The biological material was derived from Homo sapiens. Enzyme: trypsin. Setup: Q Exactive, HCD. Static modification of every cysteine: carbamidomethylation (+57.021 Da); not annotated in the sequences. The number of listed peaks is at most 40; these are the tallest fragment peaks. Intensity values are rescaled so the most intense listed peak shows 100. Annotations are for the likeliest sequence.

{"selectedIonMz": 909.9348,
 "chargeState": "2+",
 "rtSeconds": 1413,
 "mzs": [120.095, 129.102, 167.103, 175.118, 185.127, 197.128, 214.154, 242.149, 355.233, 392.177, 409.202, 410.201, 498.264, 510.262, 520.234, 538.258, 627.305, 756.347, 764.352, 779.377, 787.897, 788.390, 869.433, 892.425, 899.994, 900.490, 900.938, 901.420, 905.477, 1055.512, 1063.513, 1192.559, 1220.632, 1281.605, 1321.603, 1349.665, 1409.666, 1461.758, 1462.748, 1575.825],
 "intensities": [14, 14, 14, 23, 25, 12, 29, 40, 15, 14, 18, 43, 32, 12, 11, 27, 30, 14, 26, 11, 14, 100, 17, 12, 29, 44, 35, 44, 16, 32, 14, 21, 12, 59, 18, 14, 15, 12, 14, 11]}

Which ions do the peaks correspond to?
[(185.127, "y1"), (242.149, "y2"), (498.264, "y4"), (627.305, "y5"), (756.347, "y6"), (869.433, "y7"), (1055.512, "y8"), (1281.605, "y10"), (1409.666, "y11"), (788.390, "y12^2+"), (410.201, "b4"), (538.258, "b5"), (764.352, "b7"), (1063.513, "b9"), (1192.559, "b10"), (1321.603, "b11"), (510.262, "a5"), (901.420, "precursor-NH3^2+")]

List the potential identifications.
AGDR[Label:13C(6)15N(4)]QPEWLEEQQGR[Label:13C(6)15N(4)] (almost certain, 99%)

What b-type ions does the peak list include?
b4, b5, b7, b9, b10 and b11.

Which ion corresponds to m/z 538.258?
Identity of m/z 538.258: b5 - the first 5 residues (AGDRQ), charge 1+.

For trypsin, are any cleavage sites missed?
None.